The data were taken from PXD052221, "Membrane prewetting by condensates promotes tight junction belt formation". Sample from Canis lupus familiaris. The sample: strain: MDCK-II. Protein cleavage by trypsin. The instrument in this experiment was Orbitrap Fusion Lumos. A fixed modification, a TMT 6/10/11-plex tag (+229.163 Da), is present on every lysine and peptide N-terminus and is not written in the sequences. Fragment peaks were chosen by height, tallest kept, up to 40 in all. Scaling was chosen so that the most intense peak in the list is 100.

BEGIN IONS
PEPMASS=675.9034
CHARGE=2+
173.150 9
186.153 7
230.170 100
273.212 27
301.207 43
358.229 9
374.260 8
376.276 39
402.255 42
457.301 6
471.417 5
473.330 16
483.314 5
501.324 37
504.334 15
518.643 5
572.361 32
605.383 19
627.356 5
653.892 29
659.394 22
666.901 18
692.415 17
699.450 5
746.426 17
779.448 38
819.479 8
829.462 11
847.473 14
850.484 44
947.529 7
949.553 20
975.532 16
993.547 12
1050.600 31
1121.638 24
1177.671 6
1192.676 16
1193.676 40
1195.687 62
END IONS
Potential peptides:
#1 ATVASSTQK - near certain
Modifications: only the fixed ones | Share of listed intensity explained: 72% | Bond coverage: 8 of 8 | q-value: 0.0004 | Neutral mass: 1349.792 Da | Residues whose order the peaks leave open: none
Ion assignments: 376.276 y1, 504.334 y2, 605.383 y3, 692.415 y4, 779.448 y5, 850.484 y6, 949.553 y7, 1050.600 y8, 301.207 b1, 402.255 b2, 501.324 b3, 572.361 b4, 659.394 b5, 746.426 b6, 847.473 b7, 975.532 b8, 483.314 b3-H2O, 829.462 b7-H2O, 273.212 a1, 374.260 a2, 473.330 a3, 819.479 a7, 666.901 precursor-H2O^2+, 230.170 cleaved tag